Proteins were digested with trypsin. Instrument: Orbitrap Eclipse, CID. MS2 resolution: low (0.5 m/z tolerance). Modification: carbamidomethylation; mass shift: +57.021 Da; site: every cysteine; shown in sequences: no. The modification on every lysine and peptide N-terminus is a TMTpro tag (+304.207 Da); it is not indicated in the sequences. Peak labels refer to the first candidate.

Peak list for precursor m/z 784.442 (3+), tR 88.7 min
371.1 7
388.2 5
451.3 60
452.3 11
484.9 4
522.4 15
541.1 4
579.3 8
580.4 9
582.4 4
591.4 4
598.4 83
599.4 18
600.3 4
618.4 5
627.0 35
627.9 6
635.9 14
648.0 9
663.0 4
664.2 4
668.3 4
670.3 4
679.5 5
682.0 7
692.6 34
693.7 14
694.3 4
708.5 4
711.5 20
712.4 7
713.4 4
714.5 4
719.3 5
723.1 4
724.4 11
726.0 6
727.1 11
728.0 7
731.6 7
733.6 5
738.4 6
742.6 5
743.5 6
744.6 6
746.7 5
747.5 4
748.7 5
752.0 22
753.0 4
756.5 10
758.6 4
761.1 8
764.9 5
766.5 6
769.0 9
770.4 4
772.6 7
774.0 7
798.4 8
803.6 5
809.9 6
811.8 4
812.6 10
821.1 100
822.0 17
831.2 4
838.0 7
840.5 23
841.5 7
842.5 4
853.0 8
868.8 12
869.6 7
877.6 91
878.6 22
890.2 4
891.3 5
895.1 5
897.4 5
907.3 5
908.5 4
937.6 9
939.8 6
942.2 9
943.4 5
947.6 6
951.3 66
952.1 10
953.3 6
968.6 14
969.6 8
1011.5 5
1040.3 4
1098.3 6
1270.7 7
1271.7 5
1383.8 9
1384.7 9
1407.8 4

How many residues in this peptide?
16 residues.

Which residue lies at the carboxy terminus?
Residue: lysine (K).

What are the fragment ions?
451.3 → y1
598.4 → y2
711.5 → y3
968.6 → y5
897.4 → b6
1011.5 → b7
1270.7 → b10
635.9 → b10++
1383.8 → b11
692.6 → b11++
821.1 → b13++
877.6 → b14++
951.3 → b15++
942.2 → b15-H2O++
580.4 → b3 or y2-H2O
627.0 → b10-H2O++ or y8++
756.5 → y11++ or b12++
840.5 → y4 or b5
452.3 → y1 13C
599.4 → y2 13C
712.4 → y3 13C
969.6 → y5 13C
1271.7 → b10 13C
1384.7 → b11 13C

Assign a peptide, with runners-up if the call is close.
SSTFIGNSTAIQELFK (prob. 99%)

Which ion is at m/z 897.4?
m/z 897.4 represents b6, namely the first 6 residues (SSTFIG), charge 1+.

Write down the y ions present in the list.
y1, y2, y3 and y5.

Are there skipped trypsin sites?
No missed sites.

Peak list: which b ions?
b6, b7, b10, b11, b13, b14 and b15.